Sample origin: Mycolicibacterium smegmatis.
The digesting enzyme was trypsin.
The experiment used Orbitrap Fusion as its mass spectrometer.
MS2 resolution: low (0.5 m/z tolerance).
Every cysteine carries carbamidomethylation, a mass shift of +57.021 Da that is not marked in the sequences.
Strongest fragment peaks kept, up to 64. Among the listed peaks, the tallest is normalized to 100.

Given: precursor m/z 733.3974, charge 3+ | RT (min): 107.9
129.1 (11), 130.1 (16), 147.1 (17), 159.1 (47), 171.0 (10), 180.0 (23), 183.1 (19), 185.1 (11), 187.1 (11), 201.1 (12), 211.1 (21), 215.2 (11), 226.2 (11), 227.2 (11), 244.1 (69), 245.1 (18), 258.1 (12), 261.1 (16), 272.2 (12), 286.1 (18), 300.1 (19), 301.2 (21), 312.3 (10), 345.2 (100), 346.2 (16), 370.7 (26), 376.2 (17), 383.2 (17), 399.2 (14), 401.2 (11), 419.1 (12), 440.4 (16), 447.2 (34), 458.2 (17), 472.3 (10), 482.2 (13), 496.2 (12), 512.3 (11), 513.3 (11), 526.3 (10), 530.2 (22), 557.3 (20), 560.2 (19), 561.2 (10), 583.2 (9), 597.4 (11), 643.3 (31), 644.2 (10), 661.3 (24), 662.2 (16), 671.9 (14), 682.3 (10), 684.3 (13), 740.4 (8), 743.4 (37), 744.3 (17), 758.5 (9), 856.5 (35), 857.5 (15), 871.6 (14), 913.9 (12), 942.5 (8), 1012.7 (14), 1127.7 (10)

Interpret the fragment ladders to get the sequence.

The precursor sits at m/z 733.3974 with charge 3+, so the neutral mass is 2197.170 Da.

The y series goes from the C-terminus, and its starting value is water plus a proton (19.018):
y1 147.1: +128.1 = K/Q
y2 244.1: +97.0 = P
y3 345.2: +101.1 = T
y4 458.2: +113.0 = L/I
y5 557.3: +99.1 = V
y6 743.4: +186.1 = W
y7 856.5: +113.1 = L/I
y? 1012.7: +156.2 = possibly R, or G + V (order not shown)
y? 1127.7: +115.0 = D
Last y -> MH+ (whole peptide): 1070.5 = a gap that this step does not resolve

The b ladder begins at 1.007 (a proton) and is read from the N-terminus:
b2 261.1: +260.1 = possibly E + M, or F + L/I, or L/I + M(+15.99), or P + Y (order not shown)
b3 376.2: +115.1 = D
b4 447.2: +71.0 = A
b5 560.2: +113.0 = L/I
b6 661.3: +101.1 = T
b7 758.5: +97.2 = P
b9 942.5: +184.0 = possibly A + L/I, or P + S (order not shown)

Given the precursor mass, the b ion at 942.5 and the y ion at 1127.7 break bonds that are 129.0 apart: E

That gives <gap 260.1>DALTP<gap 184.0>ED<gap 156.2>LWVLTP(K/Q); these steps do not settle the rest. Read L as L or I.

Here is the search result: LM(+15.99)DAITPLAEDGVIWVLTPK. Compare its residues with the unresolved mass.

LM(+15.99) weighs 260.119, for the gap of 260.1.
LA weighs 184.121, for the gap of 184.0.
GV weighs 156.090, for the gap of 156.2.
Its calculated mass is 2197.170 Da, and the precursor gives 2197.170.

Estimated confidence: 0.99
Peaks accounted for: y1 +K at 147.1; y2 +P at 244.1; y3 +T at 345.2; y4 +L at 458.2; y5 +V at 557.3; y6 +W at 743.4; y7 +I at 856.5; y9 +GV at 1012.7; y10 +D at 1127.7; b2 +LM(+15.99) at 261.1; b3 +D at 376.2; b4 +A at 447.2; b5 +I at 560.2; b6 +T at 661.3; b7 +P at 758.5; b9 +LA at 942.5; b13^2 at 671.9; y1-18 at 129.1; y1-17 at 130.1; y2-18 at 226.2; b6-18 at 643.3; b7-18 at 740.4; a4 at 419.1; Imm-W at 159.1; b6-18 13C at 644.2; y6 13C at 744.3; y7 13C at 857.5